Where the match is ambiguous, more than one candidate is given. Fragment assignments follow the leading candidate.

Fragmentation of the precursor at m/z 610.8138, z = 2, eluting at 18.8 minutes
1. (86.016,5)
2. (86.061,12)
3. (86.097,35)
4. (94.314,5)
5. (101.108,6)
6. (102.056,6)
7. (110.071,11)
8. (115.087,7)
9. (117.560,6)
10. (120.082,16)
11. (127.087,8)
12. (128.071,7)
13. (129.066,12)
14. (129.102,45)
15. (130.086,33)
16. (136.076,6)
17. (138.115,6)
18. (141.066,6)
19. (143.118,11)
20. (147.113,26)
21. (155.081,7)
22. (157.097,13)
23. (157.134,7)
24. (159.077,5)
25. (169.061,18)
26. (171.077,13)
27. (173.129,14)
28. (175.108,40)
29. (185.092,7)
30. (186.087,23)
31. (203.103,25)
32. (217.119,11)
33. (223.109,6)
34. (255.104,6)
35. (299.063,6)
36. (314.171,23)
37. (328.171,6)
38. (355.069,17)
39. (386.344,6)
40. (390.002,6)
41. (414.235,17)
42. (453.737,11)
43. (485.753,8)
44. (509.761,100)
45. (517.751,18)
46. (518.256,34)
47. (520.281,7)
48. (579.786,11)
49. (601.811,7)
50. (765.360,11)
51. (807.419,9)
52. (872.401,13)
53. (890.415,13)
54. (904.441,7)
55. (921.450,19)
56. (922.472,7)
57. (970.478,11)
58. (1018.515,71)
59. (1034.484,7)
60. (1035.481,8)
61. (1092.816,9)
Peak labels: 147.113 y1 +K | 520.281 y4 +PFE | 807.419 y6 +MR | 1018.515 y8 +PN | 509.761 y8(2+) | 203.103 b2 +TT | 129.102 y1-H2O | 130.086 y1-NH3 | 904.441 y7-NH3 | 185.092 b2-H2O | 175.108 a2 | 101.108 imm K | 102.056 imm E | 120.082 imm F
Proposed sequence: TTPNMRPFEK
How sure: fairly high
Other candidates: n/a
PTMs: none | Theoretical neutral mass: 1219.6019 Da | Intensity explained: 43% | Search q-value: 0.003 | Taxon: Anaerostipes caccae | Observed mass: 1219.613 Da | Order not fixed by the main ion series: P3-N4, M5-R6, P7-E9

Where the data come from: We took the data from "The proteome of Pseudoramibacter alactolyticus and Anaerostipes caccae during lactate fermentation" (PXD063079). Organisms in this study: Anaerostipes caccae and Pseudoramibacter alactolyticus. The sample: material: cells; time: mid-exponential phase. Proteins were proteolysed with trypsin. Fragment spectra were generated by HCD and measured on Q Exactive.